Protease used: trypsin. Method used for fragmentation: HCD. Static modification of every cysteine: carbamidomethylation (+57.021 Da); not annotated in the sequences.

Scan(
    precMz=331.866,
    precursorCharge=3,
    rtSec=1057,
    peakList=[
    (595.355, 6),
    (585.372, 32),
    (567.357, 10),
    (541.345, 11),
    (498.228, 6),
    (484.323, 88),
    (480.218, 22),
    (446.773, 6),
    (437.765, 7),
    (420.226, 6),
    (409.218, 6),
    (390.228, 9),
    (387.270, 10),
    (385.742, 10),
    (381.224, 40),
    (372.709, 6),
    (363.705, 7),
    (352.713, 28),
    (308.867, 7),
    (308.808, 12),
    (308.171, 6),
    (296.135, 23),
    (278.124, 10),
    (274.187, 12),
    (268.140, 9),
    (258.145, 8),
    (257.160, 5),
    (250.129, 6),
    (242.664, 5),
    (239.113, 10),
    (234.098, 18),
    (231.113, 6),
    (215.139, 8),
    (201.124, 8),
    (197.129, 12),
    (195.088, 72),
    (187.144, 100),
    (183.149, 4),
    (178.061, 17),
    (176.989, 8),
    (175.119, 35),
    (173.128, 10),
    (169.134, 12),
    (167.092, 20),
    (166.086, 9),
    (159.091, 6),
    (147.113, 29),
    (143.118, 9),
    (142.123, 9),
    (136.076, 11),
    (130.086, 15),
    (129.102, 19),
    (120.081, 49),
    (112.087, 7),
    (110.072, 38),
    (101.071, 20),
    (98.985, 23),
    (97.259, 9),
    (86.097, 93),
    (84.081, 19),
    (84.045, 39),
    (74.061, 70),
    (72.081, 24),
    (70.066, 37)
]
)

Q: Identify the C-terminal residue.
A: Arginine (R).

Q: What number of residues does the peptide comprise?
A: Residues: 9.

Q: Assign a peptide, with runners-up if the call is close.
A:
* TIGHTPLVR | 0.99

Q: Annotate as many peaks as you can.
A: Imm-P at 70.066; Imm-V at 72.081; a1 at 74.061; Imm-L/I at 86.097; Imm-H at 110.072; Imm-R-NH3 at 112.087; internal GH-CO at 167.092; y1 at 175.119; a2 at 187.144; internal GH at 195.088; b2-H2O at 197.129; b2 at 215.139; internal HT at 239.113; y4(2+) at 242.664; y2-NH3 at 257.160; y2 at 274.187; internal GHT-H2O at 278.124; internal GHT at 296.135; internal IGH at 308.171; y6-H2O(2+) at 352.713; y7-H2O(2+) at 381.224; y3 at 387.270; y7(2+) at 390.228; b4 at 409.218; y8-H2O(2+) at 437.765; y8(2+) at 446.773; y4 at 484.323; y5-H2O at 567.357; y5 at 585.372

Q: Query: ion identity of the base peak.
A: That's a2 at m/z 187.144, in other words the first 2 residues (TI), charge 1+, minus CO.

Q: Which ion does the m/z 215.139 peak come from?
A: m/z 215.139, ion b2, the first 2 residues (TI), charge 1+.

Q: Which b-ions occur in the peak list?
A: b2 and b4.